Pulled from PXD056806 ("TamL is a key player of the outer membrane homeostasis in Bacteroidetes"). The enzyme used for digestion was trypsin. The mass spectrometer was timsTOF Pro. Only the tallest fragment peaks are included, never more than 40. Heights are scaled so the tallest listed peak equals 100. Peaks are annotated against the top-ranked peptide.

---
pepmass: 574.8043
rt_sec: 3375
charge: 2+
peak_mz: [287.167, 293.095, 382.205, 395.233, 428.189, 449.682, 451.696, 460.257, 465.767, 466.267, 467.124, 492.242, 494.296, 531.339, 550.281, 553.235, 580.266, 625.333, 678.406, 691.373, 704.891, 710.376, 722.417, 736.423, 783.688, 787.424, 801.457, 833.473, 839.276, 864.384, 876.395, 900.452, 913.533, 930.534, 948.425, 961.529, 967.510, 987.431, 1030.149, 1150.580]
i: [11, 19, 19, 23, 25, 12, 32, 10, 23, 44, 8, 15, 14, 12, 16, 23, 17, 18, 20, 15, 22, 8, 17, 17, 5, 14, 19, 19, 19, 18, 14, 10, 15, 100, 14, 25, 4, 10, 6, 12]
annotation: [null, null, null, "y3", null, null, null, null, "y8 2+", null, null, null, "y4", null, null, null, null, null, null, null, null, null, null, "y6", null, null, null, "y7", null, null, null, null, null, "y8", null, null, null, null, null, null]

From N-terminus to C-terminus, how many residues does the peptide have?
Peptide length = 10 residues.

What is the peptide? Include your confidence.
M(+15.99)APPIEVFTK (very high)